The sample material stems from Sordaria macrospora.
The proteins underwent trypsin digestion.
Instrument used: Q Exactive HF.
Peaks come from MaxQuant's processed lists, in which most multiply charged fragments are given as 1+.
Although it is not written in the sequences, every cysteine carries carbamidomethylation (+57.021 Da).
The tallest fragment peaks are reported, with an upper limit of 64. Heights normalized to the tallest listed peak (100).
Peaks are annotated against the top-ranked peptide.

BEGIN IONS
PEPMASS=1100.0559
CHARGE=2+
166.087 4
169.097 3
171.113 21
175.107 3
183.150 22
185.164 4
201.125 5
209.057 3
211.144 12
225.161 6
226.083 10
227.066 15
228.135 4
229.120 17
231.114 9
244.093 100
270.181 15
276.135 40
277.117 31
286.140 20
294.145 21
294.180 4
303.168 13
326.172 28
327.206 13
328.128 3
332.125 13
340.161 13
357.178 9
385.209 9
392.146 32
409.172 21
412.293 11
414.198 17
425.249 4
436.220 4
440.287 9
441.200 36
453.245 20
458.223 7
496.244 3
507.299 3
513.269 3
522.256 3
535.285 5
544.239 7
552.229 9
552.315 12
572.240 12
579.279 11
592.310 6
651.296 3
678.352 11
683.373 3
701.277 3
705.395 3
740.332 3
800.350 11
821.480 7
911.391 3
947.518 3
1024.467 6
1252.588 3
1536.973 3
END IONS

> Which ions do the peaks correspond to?
  166.09 y1
  294.15 y2
  409.17 y3
  522.26 y4
  579.28 y5
  678.35 y6
  947.52 y9
  229.12 b2
  326.17 b3
  800.35 b7
  1252.59 b12
  276.14 y2-H2O
  277.12 y2-NH3
  392.15 y3-NH3
  651.30 b6-H2O
  201.13 a2
  270.18 int IVG
  286.14 int GID
  327.21 int NIV
  340.16 int PAGN
  357.18 int IDQ
  385.21 int VGID
  414.20 int GIDQ
  441.20 int PIDD
  453.25 int PAGNI
  552.32 int PAGNIV
  572.24 int PIDDM

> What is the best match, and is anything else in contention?
VEPIDDMPAGNIVGLVGIDQF
Probability correct: 0.99

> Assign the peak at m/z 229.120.
The m/z 229.120 peak is b2, meaning the first 2 residues (VE), charge 1+.